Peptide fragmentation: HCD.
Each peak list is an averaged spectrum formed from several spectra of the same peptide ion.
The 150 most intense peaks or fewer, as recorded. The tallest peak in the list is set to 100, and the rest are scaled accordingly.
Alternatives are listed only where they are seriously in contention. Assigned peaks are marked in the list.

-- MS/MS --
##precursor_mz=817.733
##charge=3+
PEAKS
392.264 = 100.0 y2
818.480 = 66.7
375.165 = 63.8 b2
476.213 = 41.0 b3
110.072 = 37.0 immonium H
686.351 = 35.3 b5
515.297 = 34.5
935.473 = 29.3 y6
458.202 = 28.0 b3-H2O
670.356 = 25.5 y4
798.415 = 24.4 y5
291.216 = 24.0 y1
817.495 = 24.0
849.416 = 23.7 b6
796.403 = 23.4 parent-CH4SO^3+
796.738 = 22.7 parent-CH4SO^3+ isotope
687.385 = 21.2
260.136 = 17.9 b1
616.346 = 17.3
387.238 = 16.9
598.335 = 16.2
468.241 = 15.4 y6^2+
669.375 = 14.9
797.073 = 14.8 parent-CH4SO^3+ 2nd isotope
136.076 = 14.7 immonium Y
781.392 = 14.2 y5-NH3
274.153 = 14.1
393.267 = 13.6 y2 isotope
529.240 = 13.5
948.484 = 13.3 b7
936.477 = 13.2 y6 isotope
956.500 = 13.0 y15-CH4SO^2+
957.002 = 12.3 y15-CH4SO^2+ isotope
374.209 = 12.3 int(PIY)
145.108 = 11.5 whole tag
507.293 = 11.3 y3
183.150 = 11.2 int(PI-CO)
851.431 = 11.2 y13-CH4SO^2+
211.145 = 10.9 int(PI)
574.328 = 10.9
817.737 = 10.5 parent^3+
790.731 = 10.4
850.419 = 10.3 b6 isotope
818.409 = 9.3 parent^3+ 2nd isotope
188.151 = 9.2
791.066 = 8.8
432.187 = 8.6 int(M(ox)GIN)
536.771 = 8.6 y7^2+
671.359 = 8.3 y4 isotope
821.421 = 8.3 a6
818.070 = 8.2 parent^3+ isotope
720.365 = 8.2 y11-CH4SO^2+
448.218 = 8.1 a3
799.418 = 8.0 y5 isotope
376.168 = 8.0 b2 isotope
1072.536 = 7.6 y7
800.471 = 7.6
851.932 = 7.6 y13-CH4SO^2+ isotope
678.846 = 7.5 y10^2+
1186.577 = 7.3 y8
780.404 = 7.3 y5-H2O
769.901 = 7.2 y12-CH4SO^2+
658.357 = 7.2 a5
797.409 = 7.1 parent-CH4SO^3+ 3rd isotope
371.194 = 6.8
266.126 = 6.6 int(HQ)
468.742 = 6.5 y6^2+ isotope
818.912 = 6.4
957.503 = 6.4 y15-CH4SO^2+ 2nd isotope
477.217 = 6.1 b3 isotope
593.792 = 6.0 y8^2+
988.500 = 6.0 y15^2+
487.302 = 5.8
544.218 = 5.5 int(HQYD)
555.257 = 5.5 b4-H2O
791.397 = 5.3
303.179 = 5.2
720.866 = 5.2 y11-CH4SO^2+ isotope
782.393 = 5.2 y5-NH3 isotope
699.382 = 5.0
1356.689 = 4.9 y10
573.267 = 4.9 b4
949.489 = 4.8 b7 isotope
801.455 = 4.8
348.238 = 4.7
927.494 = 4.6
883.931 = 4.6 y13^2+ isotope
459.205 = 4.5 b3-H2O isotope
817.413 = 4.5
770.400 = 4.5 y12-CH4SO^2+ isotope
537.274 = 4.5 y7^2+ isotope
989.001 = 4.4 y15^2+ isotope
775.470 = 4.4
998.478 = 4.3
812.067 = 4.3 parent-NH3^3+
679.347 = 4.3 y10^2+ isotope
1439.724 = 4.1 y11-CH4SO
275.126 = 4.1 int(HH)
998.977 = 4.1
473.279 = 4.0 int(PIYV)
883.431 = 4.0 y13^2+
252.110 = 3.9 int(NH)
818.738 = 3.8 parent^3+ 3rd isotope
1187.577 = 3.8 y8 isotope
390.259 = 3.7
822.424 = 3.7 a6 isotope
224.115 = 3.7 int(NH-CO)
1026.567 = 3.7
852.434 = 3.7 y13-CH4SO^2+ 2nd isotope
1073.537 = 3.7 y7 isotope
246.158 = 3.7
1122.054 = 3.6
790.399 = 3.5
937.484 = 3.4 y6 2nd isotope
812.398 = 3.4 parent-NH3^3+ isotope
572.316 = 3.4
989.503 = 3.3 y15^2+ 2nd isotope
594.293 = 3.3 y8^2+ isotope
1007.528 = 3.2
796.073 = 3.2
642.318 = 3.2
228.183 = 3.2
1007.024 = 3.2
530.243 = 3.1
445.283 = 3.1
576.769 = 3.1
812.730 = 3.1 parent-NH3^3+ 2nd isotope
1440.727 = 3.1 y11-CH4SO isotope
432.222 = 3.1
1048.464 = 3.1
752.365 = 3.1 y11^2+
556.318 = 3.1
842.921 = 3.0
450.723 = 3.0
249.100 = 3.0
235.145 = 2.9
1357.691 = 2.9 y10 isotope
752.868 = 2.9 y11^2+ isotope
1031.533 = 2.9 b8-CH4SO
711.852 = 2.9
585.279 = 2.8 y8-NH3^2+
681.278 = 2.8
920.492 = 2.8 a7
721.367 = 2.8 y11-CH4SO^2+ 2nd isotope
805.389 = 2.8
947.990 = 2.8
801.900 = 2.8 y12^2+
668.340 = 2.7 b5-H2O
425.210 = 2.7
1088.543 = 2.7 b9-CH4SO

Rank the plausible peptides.
(itraq4)-DDTPIYVM(ox)GINHHQYDTK(itraq4)
How sure: confident, 99%

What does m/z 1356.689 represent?
At m/z 1356.689: y10, corresponding to the last 10 residues (GINHHQYDTK), charge 1+.